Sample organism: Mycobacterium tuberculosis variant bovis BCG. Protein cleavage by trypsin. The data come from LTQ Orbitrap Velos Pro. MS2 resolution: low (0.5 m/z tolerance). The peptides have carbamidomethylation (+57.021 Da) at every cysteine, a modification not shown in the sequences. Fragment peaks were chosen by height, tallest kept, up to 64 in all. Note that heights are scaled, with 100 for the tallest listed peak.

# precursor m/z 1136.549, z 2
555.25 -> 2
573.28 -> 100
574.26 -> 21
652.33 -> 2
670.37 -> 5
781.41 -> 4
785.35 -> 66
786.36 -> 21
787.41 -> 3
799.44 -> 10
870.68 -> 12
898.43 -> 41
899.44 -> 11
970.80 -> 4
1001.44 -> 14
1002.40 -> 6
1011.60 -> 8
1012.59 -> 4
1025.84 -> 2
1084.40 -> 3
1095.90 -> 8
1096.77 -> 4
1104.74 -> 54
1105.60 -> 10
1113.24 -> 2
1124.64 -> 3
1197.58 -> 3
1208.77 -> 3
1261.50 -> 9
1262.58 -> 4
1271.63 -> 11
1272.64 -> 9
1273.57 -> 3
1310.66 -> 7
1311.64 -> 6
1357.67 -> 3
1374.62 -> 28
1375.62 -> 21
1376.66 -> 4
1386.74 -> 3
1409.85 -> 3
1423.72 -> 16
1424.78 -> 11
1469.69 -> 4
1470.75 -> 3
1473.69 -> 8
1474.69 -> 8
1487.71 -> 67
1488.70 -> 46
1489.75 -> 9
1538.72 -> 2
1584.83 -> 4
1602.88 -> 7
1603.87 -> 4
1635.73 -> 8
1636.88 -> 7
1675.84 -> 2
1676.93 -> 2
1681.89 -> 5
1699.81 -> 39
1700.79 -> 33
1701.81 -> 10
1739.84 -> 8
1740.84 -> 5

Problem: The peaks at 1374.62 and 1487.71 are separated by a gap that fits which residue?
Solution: The spacing of 113.09 matches leucine or isoleucine (L/I), whose residue mass is 113.08.

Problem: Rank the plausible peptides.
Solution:
- GFQSIHESDM(ox)LLLPDPETAR, probability 99%

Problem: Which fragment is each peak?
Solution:
* 573.28 = y5
* 785.35 = y7
* 898.43 = y8
* 1011.60 = y9
* 1124.64 = y10
* 1271.63 = y11
* 1386.74 = y12
* 1473.69 = y13
* 1602.88 = y14
* 1739.84 = y15
* 870.68 = y15++
* 799.44 = b7
* 1001.44 = b9
* 1261.50 = b11
* 1374.62 = b12
* 1487.71 = b13
* 1699.81 = b15
* 555.25 = y5-H2O
* 652.33 = b6-H2O
* 781.41 = b7-H2O
* 1357.67 = b12-NH3
* 1469.69 = b13-H2O
* 1681.89 = b15-H2O
* 574.26 = y5 isotope
* 786.36 = y7 isotope
* 899.44 = y8 isotope
* 1002.40 = b9 isotope
* 1012.59 = y9 isotope
* 1262.58 = b11 isotope
* 1272.64 = y11 isotope
* 1375.62 = b12 isotope
* 1474.69 = y13 isotope
* 1488.70 = b13 isotope
* 1603.87 = y14 isotope
* 1700.79 = b15 isotope
* 1740.84 = y15 isotope

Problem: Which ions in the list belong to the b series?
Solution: b7, b9, b11, b12, b13 and b15.